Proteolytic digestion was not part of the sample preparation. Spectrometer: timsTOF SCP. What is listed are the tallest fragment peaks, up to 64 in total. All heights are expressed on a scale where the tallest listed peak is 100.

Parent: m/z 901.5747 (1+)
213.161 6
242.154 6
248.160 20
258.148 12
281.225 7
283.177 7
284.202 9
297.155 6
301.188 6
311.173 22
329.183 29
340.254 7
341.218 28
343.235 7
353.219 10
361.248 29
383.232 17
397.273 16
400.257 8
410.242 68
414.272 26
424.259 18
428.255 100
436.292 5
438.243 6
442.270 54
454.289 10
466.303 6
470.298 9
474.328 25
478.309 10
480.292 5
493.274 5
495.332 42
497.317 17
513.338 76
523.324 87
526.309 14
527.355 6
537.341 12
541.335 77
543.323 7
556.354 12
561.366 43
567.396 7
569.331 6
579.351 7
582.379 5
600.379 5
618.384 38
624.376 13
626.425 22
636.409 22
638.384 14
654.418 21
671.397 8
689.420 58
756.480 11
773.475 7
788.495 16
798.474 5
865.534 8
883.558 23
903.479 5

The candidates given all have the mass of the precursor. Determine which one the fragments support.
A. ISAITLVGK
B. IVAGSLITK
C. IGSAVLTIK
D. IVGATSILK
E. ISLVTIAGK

Answer: B

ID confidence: firm, 99%
Ions assigned:
b2: 213.16
y2: 248.16
int(GSL): 258.15
b3: 284.20
int(AGSL): 329.18
b4: 341.22
y3-H2O: 343.24
y3: 361.25
a5: 400.26
b5-H2O: 410.24
b5: 428.26
y4: 474.33
a6: 513.34
b6-H2O: 523.32
b6: 541.34
y5: 561.37
y6-H2O: 600.38
y6: 618.38
a7: 626.43
b7-H2O: 636.41
b7: 654.42
y7-H2O: 671.40
y7: 689.42
y8: 788.50
parent-H2O: 883.56